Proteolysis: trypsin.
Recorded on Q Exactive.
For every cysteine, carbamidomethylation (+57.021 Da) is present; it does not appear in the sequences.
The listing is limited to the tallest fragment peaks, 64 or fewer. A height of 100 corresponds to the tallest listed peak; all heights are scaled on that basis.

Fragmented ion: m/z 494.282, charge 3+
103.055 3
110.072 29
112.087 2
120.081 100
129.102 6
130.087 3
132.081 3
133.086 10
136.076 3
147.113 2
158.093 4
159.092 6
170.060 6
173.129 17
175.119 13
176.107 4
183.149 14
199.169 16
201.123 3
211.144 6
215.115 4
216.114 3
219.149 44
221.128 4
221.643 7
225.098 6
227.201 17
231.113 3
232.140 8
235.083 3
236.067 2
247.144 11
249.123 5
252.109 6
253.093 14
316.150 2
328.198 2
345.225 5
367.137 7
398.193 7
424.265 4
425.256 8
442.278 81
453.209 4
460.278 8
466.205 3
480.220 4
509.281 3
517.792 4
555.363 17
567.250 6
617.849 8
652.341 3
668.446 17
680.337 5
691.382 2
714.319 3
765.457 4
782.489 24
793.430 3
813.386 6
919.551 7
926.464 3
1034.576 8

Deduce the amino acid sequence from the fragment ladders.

The precursor at m/z 494.282 with charge 3+ has a neutral mass of 1479.824 Da.

From a start of water plus a proton (19.018), the y ions read from the C-terminal end:
y1 175.119: +156.101 = R
y2 232.140: +57.021 = G
y3 345.225: +113.085 = L/I
y4 442.278: +97.053 = P
y5 555.363: +113.085 = L/I
y6 668.446: +113.083 = L/I
y7 782.489: +114.043 = N
y8 919.551: +137.062 = H
y9 1034.576: +115.025 = D
Beyond the last y ion, up to the whole peptide (MH+): 446.26 = an unread stretch

b-ion ladder, read starting at the N-terminus, from a single proton (1.007):
b2 247.144: +246.137 = perhaps F + V (order unknown)
b(n) 813.386: +566.242 = an unread stretch

b 247.144 plus y 1034.576 differs from the neutral mass plus two protons by 200.12 = perhaps L/I + S, or T + V (order unknown)

Sequence with mass gaps: [246.137 Da][200.12 Da]DHNLLPLGR. Read L as L or I.

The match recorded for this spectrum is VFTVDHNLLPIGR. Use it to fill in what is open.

Gap 246.137 -> VF (246.137)
Gap 200.12 -> TV (200.116)
The whole peptide comes to 1479.820 Da, against 1479.824 measured.

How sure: near certain
Fragment ions: H immonium (110.07), R-NH3 immonium (112.09), F immonium (120.08), y1-NH3 (158.09), internal TV-CO (173.13), y1 (175.12), internal LP-CO (183.15), internal TV (201.12), internal LP (211.14), y2-NH3 (215.12), a2 (219.15), internal FT-CO (221.13), y4^2+ (221.64), internal DH-CO (225.10), internal FT-H2O (231.11), y2 (232.14), b2 (247.14), internal FT (249.12), internal HN (252.11), internal DH (253.09), internal TVD (316.15), y3-NH3 (328.20), y3 (345.23), internal DHN (367.14), b7-H2O^2+ (398.19), y4-H2O (424.27), y4 (442.28), internal TVDH (453.21), y8^2+ (460.28), internal VDHN (466.21), internal DHNL (480.22), y9-NH3^2+ (509.28), y9^2+ (517.79), y5 (555.36), y11^2+ (617.85), y6 (668.45), y12^2+ (691.38), y7-NH3 (765.46), y7 (782.49), b7 (813.39), y8 (919.55), y9 (1034.58)